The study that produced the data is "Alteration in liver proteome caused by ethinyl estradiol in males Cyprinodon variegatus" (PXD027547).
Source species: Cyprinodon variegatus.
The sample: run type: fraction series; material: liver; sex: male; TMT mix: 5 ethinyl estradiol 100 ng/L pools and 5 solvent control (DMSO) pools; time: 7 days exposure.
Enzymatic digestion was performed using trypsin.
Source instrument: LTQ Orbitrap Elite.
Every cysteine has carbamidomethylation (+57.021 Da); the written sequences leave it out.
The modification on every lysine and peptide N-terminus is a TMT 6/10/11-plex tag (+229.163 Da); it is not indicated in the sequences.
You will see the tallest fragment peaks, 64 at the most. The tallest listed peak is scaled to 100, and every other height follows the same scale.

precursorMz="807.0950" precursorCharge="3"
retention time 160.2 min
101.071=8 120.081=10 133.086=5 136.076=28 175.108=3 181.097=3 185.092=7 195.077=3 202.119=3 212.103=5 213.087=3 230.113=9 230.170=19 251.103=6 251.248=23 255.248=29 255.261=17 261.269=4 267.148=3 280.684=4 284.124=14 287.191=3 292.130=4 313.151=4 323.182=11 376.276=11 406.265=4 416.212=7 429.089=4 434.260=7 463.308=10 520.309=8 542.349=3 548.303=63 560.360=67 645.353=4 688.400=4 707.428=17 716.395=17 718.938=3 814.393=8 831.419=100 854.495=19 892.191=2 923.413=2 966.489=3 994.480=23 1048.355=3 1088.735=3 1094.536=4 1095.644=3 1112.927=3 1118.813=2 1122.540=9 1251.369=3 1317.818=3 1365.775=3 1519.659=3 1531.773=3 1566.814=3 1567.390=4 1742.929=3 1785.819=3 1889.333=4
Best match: GFNPADYQTTQIFFPSK 99%
Calculated mass: 2418.2625 Da; Error: +0.3 ppm; Matched intensity: 74%; Taxon: Cyprinodon variegatus; Order taken from the database: Q11-I12
Peak assignments:
101.071=8[Q immonium] 120.081=10[F immonium] 133.086=5[unknown] 136.076=28[Y immonium] 175.108=3[unknown] 181.097=3[unknown] 185.092=7[int(PS)] 195.077=3[unknown] 202.119=3[int(QT-CO)] 212.103=5[int(NP)] 213.087=3[unknown] 230.113=9[int(QT)] 230.170=19[tag ion] 251.103=6[unknown] 251.248=23[unknown] 255.248=29[unknown] 255.261=17[unknown] 261.269=4[unknown] 267.148=3[unknown] 280.684=4[y3^2] 284.124=14[int(PAD)] 287.191=3[b1] 292.130=4[int(YQ)] 313.151=4[unknown] 323.182=11[unknown] 376.276=11[y1] 406.265=4[a2] 416.212=7[unknown] 429.089=4[unknown] 434.260=7[b2] 463.308=10[y2] 520.309=8[a3] 542.349=3[y3-H2O] 548.303=63[b3] 560.360=67[y3] 645.353=4[b4] 688.400=4[a5] 707.428=17[y4] 716.395=17[b5] 718.938=3[unknown] 814.393=8[b6-NH3] 831.419=100[b6] 854.495=19[y5] 892.191=2[unknown] 923.413=2[unknown] 966.489=3[a7] 994.480=23[b7] 1048.355=3[unknown] 1088.735=3[unknown] 1094.536=4[unknown] 1095.644=3[y7] 1112.927=3[unknown] 1118.813=2[unknown] 1122.540=9[b8] 1251.369=3[unknown] 1317.818=3[unknown] 1365.775=3[unknown] 1519.659=3[unknown] 1531.773=3[unknown] 1566.814=3[unknown] 1567.390=4[unknown] 1742.929=3[unknown] 1785.819=3[unknown] 1889.333=4[unknown]